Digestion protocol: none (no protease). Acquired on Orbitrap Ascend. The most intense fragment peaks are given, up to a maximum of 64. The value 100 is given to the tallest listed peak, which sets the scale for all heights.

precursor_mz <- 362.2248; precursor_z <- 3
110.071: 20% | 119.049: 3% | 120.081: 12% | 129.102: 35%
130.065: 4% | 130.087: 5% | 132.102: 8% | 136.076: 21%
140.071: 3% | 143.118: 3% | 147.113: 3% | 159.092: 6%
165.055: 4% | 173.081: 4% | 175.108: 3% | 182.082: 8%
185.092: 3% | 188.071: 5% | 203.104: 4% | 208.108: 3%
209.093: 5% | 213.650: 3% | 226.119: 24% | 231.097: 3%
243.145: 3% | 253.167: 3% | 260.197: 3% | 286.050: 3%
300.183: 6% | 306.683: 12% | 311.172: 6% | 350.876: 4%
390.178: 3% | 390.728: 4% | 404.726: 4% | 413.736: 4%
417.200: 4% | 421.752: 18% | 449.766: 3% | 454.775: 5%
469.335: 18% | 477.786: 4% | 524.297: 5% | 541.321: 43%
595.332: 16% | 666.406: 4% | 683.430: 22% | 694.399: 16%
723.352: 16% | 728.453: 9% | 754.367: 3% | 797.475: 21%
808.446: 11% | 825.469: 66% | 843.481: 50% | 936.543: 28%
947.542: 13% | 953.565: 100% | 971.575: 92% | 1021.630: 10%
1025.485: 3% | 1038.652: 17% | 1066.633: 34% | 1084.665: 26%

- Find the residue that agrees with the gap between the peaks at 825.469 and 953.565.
  Peak-to-peak difference 128.096; matches lysine (K), residue mass 128.095.

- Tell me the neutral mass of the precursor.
  1083.653 Da, where the mass equals 3 times (m/z − 1.00728).

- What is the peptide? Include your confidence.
  LRRDAVNKI
Match probability: 0.99
Also possible: none

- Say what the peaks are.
  y1 at 132.102, y2 at 260.197, y8 at 971.575, b3²⁺ at 213.650, b4 at 541.321, b5²⁺ at 306.683, b7 at 825.469, b8 at 953.565, b2-NH3 at 253.167, b4-NH3 at 524.297, b5-NH3 at 595.332, b6-NH3 at 694.399, b7-NH3 at 808.446, b7-NH3²⁺ at 404.726, b8-NH3 at 936.543, a7 at 797.475, prec at 1084.665, internal-NK at 243.145